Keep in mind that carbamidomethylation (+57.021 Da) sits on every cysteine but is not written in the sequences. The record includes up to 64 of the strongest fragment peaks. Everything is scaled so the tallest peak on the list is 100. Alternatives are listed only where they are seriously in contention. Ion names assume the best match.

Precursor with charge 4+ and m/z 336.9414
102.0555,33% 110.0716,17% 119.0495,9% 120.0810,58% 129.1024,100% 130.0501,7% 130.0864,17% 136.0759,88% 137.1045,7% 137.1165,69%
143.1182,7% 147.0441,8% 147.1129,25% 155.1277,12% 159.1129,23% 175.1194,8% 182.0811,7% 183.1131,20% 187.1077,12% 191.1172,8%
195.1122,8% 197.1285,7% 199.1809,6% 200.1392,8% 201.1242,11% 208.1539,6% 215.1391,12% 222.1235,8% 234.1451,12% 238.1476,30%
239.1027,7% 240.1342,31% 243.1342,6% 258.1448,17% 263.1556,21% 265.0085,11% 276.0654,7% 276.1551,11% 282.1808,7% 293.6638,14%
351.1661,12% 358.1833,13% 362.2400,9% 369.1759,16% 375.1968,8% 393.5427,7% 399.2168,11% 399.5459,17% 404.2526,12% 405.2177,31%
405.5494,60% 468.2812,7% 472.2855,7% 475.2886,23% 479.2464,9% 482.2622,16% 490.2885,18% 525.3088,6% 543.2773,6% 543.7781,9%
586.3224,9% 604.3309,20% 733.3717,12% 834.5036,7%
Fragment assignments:
147.11 y1 +K
276.16 y2 +E
404.25 y3 +K
475.29 y4 +A
238.15 y4²⁺
604.33 y5 +E
733.37 y6 +E
129.10 y1-H2O
130.09 y1-NH3
258.14 y2-H2O
586.32 y5-H2O
293.66 y5-H2O²⁺
358.18 y6-H2O²⁺
479.25 y8-H2O²⁺
482.26 b4-NH3
102.06 immonium E
Proposed peptide: IQKELEEAKEK [very strong, 99%]
Modifications: none
Chemical formula: C58H101N15O21
Calculated mass: 1343.7296 Da
Explained intensity: 32%
Residues the ladder does not order: I1-L5

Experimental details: The sample derives from Homo sapiens. Experimental condition: material: prostate tissue, FFPE radical prostatectomy; extract: whole cell protein extract, FASP digest; method: super-SILAC spike-in, SAX fractionation, Q Exactive. The enzyme used for digestion was trypsin. How were the ions fragmented? By HCD.